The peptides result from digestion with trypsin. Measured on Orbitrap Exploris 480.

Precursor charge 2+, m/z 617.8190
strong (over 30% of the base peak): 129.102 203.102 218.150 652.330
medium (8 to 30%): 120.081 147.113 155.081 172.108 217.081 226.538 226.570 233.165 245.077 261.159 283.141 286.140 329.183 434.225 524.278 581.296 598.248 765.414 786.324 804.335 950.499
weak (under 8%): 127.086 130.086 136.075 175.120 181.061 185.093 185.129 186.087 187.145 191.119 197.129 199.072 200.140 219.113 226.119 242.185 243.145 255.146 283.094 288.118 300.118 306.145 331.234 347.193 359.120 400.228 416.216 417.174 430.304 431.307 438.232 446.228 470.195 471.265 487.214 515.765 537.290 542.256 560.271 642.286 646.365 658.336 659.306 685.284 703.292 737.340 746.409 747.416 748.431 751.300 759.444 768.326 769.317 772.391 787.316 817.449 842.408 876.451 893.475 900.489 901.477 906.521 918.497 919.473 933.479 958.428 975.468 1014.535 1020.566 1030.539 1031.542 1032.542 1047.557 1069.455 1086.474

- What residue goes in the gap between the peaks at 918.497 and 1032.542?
  A gap of 114.045 fits asparagine (N), residue mass 114.043.

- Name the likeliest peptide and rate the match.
  IFLKDEATNPS (98%)

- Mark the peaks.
  - imm F, 120.081
- y2-H2O, 185.093
- y2, 203.102
- a2, 233.165
- b2-H2O, 243.145
- b2, 261.159
- y3-NH3, 300.118
- b7-H2O²⁺, 400.228
- b6, 746.409
- b7, 817.449
- b8-H2O, 900.489
- b8-NH3, 901.477
- b8, 918.497
- b9-H2O, 1014.535
- b9, 1032.542

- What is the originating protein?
  Cysteine synthase (Ferpe_1992, H9UEU7), residues 88 to 98.

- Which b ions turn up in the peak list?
  b2, b6, b7, b8 and b9.

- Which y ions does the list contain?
  y2.